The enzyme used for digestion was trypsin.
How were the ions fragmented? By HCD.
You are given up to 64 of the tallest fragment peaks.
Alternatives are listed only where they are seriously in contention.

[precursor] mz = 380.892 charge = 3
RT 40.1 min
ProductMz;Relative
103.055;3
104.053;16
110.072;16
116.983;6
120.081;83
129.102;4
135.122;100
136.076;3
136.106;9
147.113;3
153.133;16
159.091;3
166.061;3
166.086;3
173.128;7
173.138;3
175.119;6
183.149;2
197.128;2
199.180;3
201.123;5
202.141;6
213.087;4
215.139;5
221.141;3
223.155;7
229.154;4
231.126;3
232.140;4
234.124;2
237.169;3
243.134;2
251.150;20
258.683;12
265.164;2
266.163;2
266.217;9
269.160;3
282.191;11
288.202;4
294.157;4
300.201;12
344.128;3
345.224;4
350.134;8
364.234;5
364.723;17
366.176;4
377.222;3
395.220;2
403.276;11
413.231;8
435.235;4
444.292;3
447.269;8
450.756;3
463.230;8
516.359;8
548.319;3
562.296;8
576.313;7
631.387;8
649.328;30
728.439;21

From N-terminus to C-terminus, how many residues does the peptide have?
Residues: 9.

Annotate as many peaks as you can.
135.122 y1-H2O
120.081 imm F
728.439 y6
251.150 internal LH
364.723 y6++
153.133 y1
104.053 imm M
110.072 imm H
258.683 y4++
403.276 y3
282.191 b2
136.106 y1-NH3
266.217 y2
516.359 y4
413.231 b3
463.230 internal PDLH
631.387 y5
576.313 internal PDLHL
223.155 internal LH-CO
202.141 y3++
364.234 internal LHL
366.176 internal DLH
213.087 internal PD
344.128 internal MPD
265.164 b2-NH3
266.163 internal K[Label:13C(6)]M
395.220 b3-H2O

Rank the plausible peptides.
FK[Label:13C(6)]MPDLHLK[Label:13C(6)] 0.99

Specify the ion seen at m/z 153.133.
m/z 153.133 is identified as y1, representing the last residue (K), charge 1+.

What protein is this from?
AHNAK nucleoprotein (Ahnak, E9Q616), residues 4023 to 4031.

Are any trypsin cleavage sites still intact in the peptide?
None present.